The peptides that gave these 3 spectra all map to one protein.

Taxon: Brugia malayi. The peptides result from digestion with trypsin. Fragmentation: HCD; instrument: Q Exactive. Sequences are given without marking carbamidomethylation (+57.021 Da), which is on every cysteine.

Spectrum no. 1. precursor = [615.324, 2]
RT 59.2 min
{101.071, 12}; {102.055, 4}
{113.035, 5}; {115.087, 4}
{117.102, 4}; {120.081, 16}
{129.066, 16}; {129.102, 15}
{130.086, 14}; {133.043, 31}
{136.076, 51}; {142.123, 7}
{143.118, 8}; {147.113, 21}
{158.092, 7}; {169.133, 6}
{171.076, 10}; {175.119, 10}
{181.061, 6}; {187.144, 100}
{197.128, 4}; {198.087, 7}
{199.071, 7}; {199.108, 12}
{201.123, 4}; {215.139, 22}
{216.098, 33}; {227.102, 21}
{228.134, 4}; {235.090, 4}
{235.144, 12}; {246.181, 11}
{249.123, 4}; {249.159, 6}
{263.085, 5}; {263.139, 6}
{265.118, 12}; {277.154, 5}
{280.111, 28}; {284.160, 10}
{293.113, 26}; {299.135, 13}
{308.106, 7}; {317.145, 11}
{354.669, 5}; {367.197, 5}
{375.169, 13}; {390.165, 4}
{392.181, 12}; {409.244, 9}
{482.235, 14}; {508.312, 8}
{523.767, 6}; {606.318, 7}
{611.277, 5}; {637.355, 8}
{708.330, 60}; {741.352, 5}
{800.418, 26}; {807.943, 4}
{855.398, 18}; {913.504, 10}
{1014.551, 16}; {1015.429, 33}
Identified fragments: 147.11 y1 +K; 246.18 y2 +V; 409.24 y3 +Y; 508.31 y4 +V; 637.36 y5 +E; 800.42 y6 +Y; 913.50 y7 +L; 1014.55 y8 +T; 216.10 b2 +TN; 317.15 b3 +T; 129.10 y1-H2O; 130.09 y1-NH3; 198.09 b2-H2O; 199.07 b2-NH3; 299.14 b3-H2O; 606.32 prec-H2O^2+; 392.18 int YEV; 102.06 immonium E; 136.08 immonium Y
Proposed sequence: TNTLYEVYVK, probability 99%

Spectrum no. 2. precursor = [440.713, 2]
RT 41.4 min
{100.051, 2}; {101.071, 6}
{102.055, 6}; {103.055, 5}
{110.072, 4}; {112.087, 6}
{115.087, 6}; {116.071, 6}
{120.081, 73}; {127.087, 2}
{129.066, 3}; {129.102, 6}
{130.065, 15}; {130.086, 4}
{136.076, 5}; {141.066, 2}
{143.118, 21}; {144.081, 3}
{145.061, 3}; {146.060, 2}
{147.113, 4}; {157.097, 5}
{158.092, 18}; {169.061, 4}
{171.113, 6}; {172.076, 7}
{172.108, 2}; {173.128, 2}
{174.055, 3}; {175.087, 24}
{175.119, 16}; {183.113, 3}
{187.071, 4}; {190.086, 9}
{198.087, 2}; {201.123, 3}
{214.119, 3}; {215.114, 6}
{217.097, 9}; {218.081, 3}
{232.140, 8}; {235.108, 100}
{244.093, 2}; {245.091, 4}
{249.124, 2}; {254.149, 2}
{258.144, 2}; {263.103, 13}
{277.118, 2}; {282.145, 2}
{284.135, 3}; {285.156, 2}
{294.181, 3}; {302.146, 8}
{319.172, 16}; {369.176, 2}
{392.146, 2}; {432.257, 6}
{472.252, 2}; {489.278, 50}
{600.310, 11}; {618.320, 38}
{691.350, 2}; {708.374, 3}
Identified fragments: 175.12 y1 +R; 232.14 y2 +G; 319.17 y3 +S; 432.26 y4 +L; 489.28 y5 +G; 618.32 y6 +E; 263.10 b2 +DF; 392.15 b3 +E; 158.09 y1-NH3; 215.11 y2-NH3; 302.15 y3-NH3; 472.25 y5-NH3; 600.31 y6-H2O; 245.09 b2-H2O; 235.11 a2; 143.12 int GL-CO; 145.06 int SG; 169.06 int EG-H2O; 171.11 int GL; 173.13 int LS-CO; 183.11 int LS-H2O; 187.07 int EG; 201.12 int LS; 249.12 int FE-CO; 258.14 int GLS; 277.12 int FE; 102.06 immonium E; 112.09 immonium R-NH3; 120.08 immonium F
Proposed sequence: DFEGLSGR, probability 99%

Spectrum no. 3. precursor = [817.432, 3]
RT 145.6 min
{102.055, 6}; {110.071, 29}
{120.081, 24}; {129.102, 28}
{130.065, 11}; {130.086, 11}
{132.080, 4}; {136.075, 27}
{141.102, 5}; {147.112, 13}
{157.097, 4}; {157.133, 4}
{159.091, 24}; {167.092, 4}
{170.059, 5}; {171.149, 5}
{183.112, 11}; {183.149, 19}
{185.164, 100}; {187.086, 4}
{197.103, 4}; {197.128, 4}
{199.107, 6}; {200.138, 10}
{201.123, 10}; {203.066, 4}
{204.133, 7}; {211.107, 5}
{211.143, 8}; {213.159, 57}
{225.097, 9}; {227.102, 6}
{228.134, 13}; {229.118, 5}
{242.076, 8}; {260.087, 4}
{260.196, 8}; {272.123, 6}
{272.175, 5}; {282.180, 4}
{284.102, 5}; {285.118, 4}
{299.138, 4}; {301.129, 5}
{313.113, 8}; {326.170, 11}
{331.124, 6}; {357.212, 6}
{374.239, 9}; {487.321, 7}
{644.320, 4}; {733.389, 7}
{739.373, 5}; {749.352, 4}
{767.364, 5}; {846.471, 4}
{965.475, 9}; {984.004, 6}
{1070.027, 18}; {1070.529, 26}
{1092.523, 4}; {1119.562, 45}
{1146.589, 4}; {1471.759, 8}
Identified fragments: 147.11 y1 +K; 260.20 y2 +L; 374.24 y3 +N; 487.32 y4 +I; 733.39 y6 +MD; 846.47 y7 +L; 1146.59 y9 +WN; 1471.76 y12 +PLD; 984.00 y17^2+; 1070.03 y19^2+ +GD; 1119.56 y20^2+ +V; 213.16 b2 +LV; 129.10 y1-H2O; 130.09 y1-NH3; 357.21 y3-NH3; 185.16 a2; 157.10 int VG; 183.11 int IS-H2O; 183.15 int PL-CO; 197.10 int SH-CO; 200.14 int NL-CO; 201.12 int IS; 203.07 int DS; 211.14 int PL; 225.10 int SH; 228.13 int NL; 229.12 int LD; 242.08 int GDS-H2O; 260.09 int GDS; 272.12 int VGD; 301.13 int WN; 326.17 int PLD; 331.12 int GDSA; 739.37 int PLDWNL; 110.07 immonium H; 159.09 immonium W; 1070.53 y19^2+ isotope
Proposed sequence: LVVGDSAISHPLDWNLMDINLK, probability 99%

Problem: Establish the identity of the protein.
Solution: Dolichyl-diphosphooligosaccharide--protein glycosyltransferase subunit 2 (bma-ostd-1, A0A0H5SK22).

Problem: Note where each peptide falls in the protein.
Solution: TNTLYEVYVK (335-344), DFEGLSGR (479-486), LVVGDSAISHPLDWNLMDINLK (491-512).

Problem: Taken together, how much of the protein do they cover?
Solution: Of 642 residues, they cover 40 (6%).